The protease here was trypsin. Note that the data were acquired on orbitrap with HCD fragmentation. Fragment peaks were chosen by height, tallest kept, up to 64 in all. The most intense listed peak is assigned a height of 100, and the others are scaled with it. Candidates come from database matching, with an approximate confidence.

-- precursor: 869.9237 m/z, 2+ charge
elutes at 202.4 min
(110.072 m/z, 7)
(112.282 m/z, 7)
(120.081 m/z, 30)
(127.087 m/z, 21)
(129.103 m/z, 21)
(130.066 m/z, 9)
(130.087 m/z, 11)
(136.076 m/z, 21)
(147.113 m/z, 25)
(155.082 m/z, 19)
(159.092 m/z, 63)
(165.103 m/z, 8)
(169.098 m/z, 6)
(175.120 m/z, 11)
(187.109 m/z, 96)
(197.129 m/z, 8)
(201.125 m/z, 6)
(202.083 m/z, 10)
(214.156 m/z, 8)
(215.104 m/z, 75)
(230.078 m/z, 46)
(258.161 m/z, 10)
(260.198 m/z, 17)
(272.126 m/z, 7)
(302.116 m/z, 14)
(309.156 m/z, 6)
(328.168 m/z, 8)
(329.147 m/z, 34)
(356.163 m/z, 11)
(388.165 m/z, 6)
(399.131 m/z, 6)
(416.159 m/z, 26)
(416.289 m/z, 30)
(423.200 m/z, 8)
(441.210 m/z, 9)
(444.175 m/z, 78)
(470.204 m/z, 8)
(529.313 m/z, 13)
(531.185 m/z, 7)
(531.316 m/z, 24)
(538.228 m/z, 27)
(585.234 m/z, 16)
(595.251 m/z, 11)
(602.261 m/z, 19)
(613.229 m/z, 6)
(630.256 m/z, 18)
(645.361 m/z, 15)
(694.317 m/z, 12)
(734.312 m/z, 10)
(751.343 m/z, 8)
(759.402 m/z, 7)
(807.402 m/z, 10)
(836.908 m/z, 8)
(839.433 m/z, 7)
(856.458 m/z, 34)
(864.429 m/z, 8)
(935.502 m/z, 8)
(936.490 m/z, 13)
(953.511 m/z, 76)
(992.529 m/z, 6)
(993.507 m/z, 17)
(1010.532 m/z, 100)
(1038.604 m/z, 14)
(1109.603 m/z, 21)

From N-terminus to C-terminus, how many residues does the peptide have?
Peptide length = 16 residues.

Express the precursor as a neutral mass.
1737.833 Da, from (m/z − 1.00728) × 2.

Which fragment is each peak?
147.113: y1 +K
260.198: y2 +I
416.289: y4 +GV
531.316: y5 +N[Deamidated]
645.361: y6 +N
759.402: y7 +N
856.458: y8 +P
953.511: y9 +P
1010.532: y10 +G
1109.603: y11 +V
215.104: b2 +DV
329.147: b3 +N
444.175: b4 +D
630.256: b5 +W
129.103: y1-H2O
130.087: y1-NH3
839.433: y8-NH3
936.490: y9-NH3
993.507: y10-NH3
613.229: b5-NH3
187.109: a2
602.261: a5
127.087: int. GP-CO
155.082: int. GP
202.083: int. ND-CO
230.078: int. ND
272.126: int. N[Deamidated]GV
302.116: int. DW
309.156: int. PPN
416.159: int. NDW
423.200: int. PPNN
538.228: int. PPNNN[Deamidated]
595.251: int. PPNNN[Deamidated]G
159.092: imm(W)

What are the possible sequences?
DVNDWVGPPNNN[Deamidated]GVIK - 0.99

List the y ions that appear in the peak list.
y1, y2, y4, y5, y6, y7, y8, y9, y10 and y11.

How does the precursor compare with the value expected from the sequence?
theoretical_mz=869.9234; error=+0.4 ppm.